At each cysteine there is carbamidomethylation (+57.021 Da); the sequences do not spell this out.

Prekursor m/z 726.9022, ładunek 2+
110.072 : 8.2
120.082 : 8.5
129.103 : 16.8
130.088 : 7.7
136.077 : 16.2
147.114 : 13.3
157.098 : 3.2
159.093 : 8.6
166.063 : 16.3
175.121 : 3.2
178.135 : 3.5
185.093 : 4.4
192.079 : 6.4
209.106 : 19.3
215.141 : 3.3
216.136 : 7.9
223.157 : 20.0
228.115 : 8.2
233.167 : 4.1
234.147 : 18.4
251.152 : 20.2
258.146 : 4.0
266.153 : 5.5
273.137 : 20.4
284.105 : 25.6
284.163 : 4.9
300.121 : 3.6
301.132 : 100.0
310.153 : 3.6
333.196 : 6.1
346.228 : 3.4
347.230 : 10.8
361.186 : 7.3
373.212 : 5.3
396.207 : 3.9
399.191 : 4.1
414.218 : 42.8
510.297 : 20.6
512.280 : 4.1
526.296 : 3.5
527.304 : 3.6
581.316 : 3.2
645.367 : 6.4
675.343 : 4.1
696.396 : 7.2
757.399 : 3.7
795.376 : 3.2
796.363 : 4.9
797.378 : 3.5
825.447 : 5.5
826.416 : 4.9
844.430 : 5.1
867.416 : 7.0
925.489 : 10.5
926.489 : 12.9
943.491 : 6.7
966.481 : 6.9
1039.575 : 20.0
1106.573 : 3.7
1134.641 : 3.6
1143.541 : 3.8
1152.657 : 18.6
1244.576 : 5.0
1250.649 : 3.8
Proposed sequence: YHLLTESVYLSK (confidence 90%)
Formula: C68H105N15O20
Error: +16.4 ppm
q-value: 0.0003
Precursor neutral mass: 1451.790 Da
Order not shown by the fragments: none
Identified fragments: 110.072 -> immonium H | 129.103 -> y1-H2O+ | 130.088 -> y1-NH3+ | 136.077 -> immonium Y | 147.114 -> y1+ | 215.141 -> int LT | 216.136 -> y2-H2O+ | 223.157 -> int HL-CO | 234.147 -> y2+ | 251.152 -> int HL | 273.137 -> a2+ | 301.132 -> b2+ | 347.230 -> y3+ | 396.207 -> b3-H2O+ | 414.218 -> b3+ | 510.297 -> y4+ | 527.304 -> b4+ | 645.367 -> y11++ | 696.396 -> y6+ | 757.399 -> b6+ | 825.447 -> y7+ | 826.416 -> b7-H2O+ | 844.430 -> b7+ | 925.489 -> b8-H2O+ | 926.489 -> y8+ | 943.491 -> b8+ | 1039.575 -> y9+ | 1106.573 -> b9+ | 1134.641 -> y10-H2O+ | 1152.657 -> y10+

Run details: The digestion used trypsin. The instrument was Orbitrap Fusion Lumos, and the fragmentation method was HCD.